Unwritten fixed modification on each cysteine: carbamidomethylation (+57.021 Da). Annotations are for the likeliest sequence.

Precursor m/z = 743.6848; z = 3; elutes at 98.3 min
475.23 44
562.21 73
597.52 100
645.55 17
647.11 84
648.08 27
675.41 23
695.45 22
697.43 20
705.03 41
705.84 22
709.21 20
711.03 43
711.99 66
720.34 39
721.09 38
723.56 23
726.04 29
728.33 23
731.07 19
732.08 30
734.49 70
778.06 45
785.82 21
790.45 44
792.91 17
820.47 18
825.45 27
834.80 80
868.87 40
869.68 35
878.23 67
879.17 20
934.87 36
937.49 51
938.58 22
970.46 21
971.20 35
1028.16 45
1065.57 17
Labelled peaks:
- y4, 475.23
- y5 +S, 562.21
- y6 +I, 675.41
- y7 +D, 790.45
- y8 +F, 937.49
- b11, 1065.57
- b13++ +GA, 597.52
- b14++ +V, 647.11
- b15++ +F, 720.34
- b16++ +D, 778.06
- b17++ +I, 834.80
- b18++ +S, 878.23
- b19++ +N, 934.87
- b20++ +A, 970.46
- b21++ +D, 1028.16
- b17-H3PO4++, 785.82
- b17-H2O++, 825.45
- p-H3PO4+++, 711.03
- y8 isotope, 938.58
Putative peptide: RGT[Phospho]GGVDTAAVGAVFDISNADR
Est. probability: 0.55
Other possibilities: RGTGGVDT[Phospho]AAVGAVFDISNADR, 0.40
From protein: Creatine kinase M-type (Ckm, P07310)
Residues: 320-341
Protein's organism: Mus musculus

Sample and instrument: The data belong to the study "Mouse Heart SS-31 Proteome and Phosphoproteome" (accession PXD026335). organism=Mus musculus. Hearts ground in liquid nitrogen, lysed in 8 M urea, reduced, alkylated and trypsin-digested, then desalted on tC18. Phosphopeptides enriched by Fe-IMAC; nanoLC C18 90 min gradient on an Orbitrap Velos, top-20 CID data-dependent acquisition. Conditions of this sample: material: heart; extract: phosphopeptide enrichment (Fe-IMAC); method: LTQ Orbitrap Velos, CID ion trap MS/MS. The proteins had been digested by trypsin. Precursors were fragmented using CID. Low-resolution MS/MS; allow 0.5 m/z on fragment masses.